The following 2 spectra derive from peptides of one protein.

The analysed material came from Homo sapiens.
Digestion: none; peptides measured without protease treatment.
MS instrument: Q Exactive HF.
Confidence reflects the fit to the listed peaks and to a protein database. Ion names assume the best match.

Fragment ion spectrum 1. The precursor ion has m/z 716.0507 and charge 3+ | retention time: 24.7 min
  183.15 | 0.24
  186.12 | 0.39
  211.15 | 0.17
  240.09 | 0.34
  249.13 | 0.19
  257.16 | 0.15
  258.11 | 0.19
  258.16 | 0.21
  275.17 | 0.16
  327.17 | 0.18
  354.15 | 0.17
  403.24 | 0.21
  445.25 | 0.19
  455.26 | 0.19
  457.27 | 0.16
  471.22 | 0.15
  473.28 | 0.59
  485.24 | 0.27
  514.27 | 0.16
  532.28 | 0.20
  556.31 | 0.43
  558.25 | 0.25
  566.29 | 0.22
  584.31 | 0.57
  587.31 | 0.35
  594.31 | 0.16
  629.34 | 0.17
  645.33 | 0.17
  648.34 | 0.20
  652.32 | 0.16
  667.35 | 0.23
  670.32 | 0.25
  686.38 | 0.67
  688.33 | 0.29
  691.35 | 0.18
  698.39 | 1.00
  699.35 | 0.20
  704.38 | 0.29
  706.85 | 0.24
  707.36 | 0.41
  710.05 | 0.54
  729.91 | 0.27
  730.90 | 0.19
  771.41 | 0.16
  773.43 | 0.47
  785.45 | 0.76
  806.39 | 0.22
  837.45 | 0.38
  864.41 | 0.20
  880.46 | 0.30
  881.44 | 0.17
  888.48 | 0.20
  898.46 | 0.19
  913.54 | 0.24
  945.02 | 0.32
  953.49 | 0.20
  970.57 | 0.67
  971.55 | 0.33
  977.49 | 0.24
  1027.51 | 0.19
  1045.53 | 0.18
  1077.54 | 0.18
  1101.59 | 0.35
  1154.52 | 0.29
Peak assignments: 183.15: internal-PL-CO | 186.12: internal-GK | 211.15: internal-PL | 257.16: y2-H2O | 258.11: b2 | 275.17: y2 | 327.17: internal-PTQ | 455.26: y4-H2O | 473.28: y4 | 514.27: b9-H2O++ | 587.31: y5 | 670.32: b6-H2O | 686.38: y6 | 688.33: b6 | 710.05: p-H2O+++ | 729.91: y13++ | 771.41: b14-H2O++ | 773.43: y14++ | 785.45: y7 | 837.45: b15++ | 880.46: b8-H2O | 881.44: b8-NH3 | 898.46: b8 | 913.54: y8 | 945.02: y17++ | 970.57: y9 | 1027.51: b9-H2O | 1045.53: b9 | 1101.59: y10
Best candidate: EQNTKSPLFMGKVVNPTQK - 99%

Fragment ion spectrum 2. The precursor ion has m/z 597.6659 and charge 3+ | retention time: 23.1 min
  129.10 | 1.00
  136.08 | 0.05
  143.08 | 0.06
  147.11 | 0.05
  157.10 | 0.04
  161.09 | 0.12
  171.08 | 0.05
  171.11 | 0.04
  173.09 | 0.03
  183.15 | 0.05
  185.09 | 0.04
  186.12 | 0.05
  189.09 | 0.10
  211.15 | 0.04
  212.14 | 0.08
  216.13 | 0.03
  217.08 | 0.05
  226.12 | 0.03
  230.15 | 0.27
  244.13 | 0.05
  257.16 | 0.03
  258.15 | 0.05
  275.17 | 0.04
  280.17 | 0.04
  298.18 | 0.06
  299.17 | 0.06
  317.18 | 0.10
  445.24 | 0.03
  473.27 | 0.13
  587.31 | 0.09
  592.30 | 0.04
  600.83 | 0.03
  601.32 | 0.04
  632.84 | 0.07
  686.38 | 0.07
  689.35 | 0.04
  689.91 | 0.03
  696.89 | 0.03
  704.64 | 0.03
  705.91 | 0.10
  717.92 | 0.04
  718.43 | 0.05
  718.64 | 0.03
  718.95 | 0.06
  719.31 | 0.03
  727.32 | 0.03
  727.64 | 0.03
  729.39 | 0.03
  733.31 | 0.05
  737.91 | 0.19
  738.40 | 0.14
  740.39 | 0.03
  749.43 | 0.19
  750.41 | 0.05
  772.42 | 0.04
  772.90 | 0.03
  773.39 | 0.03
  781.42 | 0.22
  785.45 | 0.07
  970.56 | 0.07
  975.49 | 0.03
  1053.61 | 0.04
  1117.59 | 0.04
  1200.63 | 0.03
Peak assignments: 129.10: y1-H2O | 147.11: y1 | 212.14: b2-H2O | 230.15: b2 | 257.16: y2-H2O | 258.15: y2-NH3 | 275.17: y2 | 280.17: internal-SPL-H2O | 298.18: internal-SPL | 299.17: b3-H2O | 317.18: b3 | 445.24: internal-SPLF | 473.27: y4 | 587.31: y5 | 632.84: y11++ | 686.38: y6 | 705.91: y13-CH4SO++ | 729.39: y13-NH3++ | 737.91: y13++ | 749.43: y14-CH4SO++ | 750.41: b14-NH3++ | 772.42: y14-H2O++ | 772.90: y14-NH3++ | 781.42: y14++ | 785.45: y7 | 970.56: y9 | 1117.59: y10
Best candidate: TKSPLFM[Oxidation]GKVVNPTQK - 99%

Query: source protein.
Alpha-1-antitrypsin (SERPINA1, P01009).

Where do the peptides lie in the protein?
EQNTKSPLFMGKVVNPTQK (400-418), TKSPLFMGKVVNPTQK (403-418).

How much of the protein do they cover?
The coverage comes to 19 of 418 residues, or 5%.